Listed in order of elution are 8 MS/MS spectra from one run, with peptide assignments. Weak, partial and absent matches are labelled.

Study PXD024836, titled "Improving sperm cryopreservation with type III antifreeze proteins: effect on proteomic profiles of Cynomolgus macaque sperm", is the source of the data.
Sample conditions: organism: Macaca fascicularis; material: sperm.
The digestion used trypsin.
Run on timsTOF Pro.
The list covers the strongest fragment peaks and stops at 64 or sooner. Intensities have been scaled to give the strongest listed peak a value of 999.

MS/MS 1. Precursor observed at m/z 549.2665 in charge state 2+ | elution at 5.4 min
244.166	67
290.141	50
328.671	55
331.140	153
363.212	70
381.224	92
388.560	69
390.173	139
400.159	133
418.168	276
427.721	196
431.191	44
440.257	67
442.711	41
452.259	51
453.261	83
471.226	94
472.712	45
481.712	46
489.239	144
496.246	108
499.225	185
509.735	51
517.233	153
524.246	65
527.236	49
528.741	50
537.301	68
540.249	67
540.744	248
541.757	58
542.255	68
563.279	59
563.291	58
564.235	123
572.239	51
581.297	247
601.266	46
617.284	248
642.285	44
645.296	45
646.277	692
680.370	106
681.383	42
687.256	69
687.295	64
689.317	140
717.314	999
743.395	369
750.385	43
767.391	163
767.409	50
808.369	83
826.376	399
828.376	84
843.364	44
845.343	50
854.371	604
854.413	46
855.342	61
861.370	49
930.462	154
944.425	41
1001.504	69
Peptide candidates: none found

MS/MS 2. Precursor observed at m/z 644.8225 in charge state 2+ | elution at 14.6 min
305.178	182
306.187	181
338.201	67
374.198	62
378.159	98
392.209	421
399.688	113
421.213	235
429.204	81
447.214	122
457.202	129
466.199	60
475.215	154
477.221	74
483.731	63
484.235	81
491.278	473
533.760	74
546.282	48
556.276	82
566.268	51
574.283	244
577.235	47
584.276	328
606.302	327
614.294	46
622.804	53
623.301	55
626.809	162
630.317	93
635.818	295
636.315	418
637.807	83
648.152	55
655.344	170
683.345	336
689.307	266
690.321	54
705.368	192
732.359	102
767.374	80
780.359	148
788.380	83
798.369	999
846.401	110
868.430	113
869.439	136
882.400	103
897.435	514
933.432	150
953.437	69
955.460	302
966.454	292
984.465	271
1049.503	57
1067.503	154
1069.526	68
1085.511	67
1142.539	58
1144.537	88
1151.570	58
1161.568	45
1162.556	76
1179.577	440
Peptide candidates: {"HT[Dehydrated]LSYVDVSTGK": "85%"}
Labelled peaks: b7 = 798.369 | b8 = 897.435 | y5 = 491.278 | y4 = 392.209 | prec-NH3++ = 636.315 | b6 = 683.345 | b5 = 584.276 | y6 = 606.302 | y9 = 955.460 | prec-H2O++ = 635.818 | b9-H2O = 966.454 | b9 = 984.465 | b4 = 421.213 | y7 = 705.368 | y3 = 305.178 | a3 = 306.187 | a6 = 655.344 | b10-H2O = 1067.503 | b7-H2O = 780.359 | a8 = 869.439 | y8 = 868.430 | b7++ = 399.688 | internal YVD = 378.159 | b10 = 1085.511 | b9-H2O++ = 483.731 | y4-H2O = 374.198 | b11 = 1142.539 | y11 = 1151.570 | b5-H2O = 566.268

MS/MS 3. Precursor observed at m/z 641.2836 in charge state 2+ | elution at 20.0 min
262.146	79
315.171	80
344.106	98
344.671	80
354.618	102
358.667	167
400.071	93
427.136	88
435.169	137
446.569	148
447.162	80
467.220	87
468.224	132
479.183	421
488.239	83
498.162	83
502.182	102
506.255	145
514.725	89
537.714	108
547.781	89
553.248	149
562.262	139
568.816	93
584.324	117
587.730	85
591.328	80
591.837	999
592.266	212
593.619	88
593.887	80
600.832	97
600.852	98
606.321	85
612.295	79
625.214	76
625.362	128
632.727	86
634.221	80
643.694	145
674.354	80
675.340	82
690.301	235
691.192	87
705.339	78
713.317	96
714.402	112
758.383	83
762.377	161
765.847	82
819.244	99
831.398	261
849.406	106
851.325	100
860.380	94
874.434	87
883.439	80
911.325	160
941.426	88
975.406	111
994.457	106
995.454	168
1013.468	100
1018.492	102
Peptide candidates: {"TGEYS[Dehydrated]GIIDC[Carbamidomethyl]GK": "65%", "T[Dehydrated]GEYSGIIDC[Carbamidomethyl]GK": "15%", "TGE[Dehydrated]YSGIIDC[Carbamidomethyl]GK": "5%"}
These differ only in where the modification sits.
Labelled peaks, taking the likeliest candidate: y4 = 479.183 | y8 = 831.398 | b7 = 690.301 | y5 = 592.266 | y7 = 762.377 | y10-H2O++ = 553.248 | y10++ = 562.262 | y9 = 994.457 | b5-H2O = 502.182 | y6-NH3++ = 344.671

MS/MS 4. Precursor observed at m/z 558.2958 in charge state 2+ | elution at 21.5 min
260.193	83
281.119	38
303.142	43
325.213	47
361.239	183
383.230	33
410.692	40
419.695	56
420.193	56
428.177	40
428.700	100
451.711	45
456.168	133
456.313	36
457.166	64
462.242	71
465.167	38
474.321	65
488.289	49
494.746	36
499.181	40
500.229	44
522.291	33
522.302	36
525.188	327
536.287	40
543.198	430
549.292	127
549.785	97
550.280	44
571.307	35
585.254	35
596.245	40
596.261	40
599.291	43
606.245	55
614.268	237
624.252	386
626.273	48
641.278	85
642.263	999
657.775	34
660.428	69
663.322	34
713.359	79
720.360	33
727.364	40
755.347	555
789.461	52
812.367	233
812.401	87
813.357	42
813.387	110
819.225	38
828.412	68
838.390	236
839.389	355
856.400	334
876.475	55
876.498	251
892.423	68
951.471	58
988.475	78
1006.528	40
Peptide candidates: {"QE[Dehydrated]SESVLTLK": "85%"}
Labelled peaks: b6 = 642.263 | b7 = 755.347 | b5 = 543.198 | b6-H2O = 624.252 | b8 = 856.400 | b5-H2O = 525.188 | y8 = 876.498 | a6 = 614.268 | b8-H2O = 838.390 | y3 = 361.239 | b4 = 456.168 | prec-H2O++ = 549.292 | prec-NH3++ = 549.785 | y2 = 260.193 | y6 = 660.428 | y4 = 474.321 | b9-H2O = 951.471 | y7 = 789.461 | y4-H2O = 456.313

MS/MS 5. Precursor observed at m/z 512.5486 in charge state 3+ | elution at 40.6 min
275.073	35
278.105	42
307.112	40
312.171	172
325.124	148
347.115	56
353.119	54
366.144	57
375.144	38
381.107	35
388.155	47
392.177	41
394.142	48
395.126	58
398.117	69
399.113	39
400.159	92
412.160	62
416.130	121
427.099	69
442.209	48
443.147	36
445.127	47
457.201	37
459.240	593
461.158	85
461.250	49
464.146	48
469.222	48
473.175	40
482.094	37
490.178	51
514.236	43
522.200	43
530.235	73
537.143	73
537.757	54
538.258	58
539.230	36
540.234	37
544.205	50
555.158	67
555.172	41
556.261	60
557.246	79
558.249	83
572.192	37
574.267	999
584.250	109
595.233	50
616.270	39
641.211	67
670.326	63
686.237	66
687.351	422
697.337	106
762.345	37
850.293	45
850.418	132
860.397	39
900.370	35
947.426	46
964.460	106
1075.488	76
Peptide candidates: {"NC[Carbamidomethyl]WQ[Ammonia-loss]NYLDFHR": "65%", "NC[Carbamidomethyl]WQN[Ammonia-loss]YLDFHR": "5%"}
These differ only in where the modification sits.
Labelled peaks, taking the likeliest candidate: y4 = 574.267 | y3 = 459.240 | y5 = 687.351 | y6 = 850.418 | y7 = 964.460 | internal DFH = 400.159 | b3 = 461.158 | y4-NH3 = 557.246 | y8 = 1075.488 | b5 = 686.237 | y5-NH3 = 670.326 | internal WQ[Ammonia-loss]N = 412.160 | y4-H2O = 556.261 | y8++ = 538.258 | internal C[Carbamidomethyl]W = 347.115 | y7-NH3 = 947.426 | b4-NH3 = 555.172 | internal YLD = 392.177 | b4 = 572.192 | b3-H2O = 443.147

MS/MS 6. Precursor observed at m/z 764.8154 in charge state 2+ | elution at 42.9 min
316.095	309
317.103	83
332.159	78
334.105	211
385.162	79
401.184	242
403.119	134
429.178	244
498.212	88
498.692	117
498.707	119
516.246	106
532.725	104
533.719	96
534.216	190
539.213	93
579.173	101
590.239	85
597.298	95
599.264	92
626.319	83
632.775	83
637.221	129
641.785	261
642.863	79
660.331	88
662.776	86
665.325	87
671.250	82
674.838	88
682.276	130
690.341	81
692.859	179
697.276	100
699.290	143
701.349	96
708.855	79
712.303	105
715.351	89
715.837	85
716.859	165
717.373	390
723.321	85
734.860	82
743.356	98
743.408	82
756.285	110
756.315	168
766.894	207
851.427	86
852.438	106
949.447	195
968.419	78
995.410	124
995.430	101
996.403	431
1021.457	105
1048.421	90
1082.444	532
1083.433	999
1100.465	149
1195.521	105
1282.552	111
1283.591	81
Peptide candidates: {"DMSISNTT[Dehydrated]MDEFR": "10%", "DMSISNT[Dehydrated]TMDEFR": "10%", "DMSISNTTMD[Dehydrated]EFR": "10%", "DMSISNTTMDE[Dehydrated]FR": "5%"}
These differ only in where the modification sits.
Labelled peaks, taking the likeliest candidate: y9 = 1082.444 | b3-H2O = 316.095 | y11++ = 641.785 | b4-H2O = 429.178 | b3 = 334.105 | b5 = 534.216 | prec-NH3++ = 756.315 | y11 = 1282.552 | y10 = 1195.521 | y9-H2O++ = 532.725 | y8 = 995.430 | y5 = 697.276 | y8++ = 498.212 | y11-H2O++ = 632.775 | internal MSI = 332.159

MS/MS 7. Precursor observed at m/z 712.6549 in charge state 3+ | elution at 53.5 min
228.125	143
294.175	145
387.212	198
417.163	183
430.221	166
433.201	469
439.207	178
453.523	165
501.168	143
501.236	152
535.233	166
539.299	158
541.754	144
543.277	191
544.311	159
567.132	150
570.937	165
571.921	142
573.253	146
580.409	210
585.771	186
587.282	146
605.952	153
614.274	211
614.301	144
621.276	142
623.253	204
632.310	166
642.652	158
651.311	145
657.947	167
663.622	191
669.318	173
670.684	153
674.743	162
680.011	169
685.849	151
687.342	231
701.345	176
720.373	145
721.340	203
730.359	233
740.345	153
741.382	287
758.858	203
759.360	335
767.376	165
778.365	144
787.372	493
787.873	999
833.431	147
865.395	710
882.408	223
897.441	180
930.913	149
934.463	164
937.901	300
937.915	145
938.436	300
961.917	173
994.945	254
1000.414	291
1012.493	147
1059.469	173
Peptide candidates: {"FN[Deamidated]NWGGSLSLGHPFGATGC[Carbamidomethyl]R": "20%", "FNN[Deamidated]WGGSLSLGHPFGATGC[Carbamidomethyl]R": "10%"}
These differ only in where the modification sits.
Labelled peaks, taking the likeliest candidate: y8 = 865.395 | y16++ = 787.372 | y8++ = 433.201 | y15++ isotope = 759.360 | y19++ = 994.945 | y14++ = 730.359 | y14-H2O++ = 721.340 | y15++ = 758.858 | internal GHPF = 439.207 | y10 = 1059.469 | y17+++ = 587.282 | b15-NH3++ = 778.365 | y6 = 621.276

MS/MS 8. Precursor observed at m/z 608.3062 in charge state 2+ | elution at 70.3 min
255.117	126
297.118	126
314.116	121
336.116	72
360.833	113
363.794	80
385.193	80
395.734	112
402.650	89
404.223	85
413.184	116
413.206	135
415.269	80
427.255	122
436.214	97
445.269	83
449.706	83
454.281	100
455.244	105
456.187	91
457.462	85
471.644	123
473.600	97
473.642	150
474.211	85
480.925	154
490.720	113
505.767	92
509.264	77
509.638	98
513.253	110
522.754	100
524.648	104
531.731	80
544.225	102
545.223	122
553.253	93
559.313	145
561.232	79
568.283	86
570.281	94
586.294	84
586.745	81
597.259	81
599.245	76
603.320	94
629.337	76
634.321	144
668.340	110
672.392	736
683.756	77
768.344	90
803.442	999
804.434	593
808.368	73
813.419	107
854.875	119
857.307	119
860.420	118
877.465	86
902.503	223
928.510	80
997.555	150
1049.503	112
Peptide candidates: {"C[Pyro-carbamidomethyl]GLVMLNNLAK": "70%"}
Labelled peaks: y7 = 803.442 | y6 = 672.392 | y8 = 902.503 | y5 = 559.313 | b3 = 314.116 | b4 = 413.184 | b5 = 544.225 | y4 = 445.269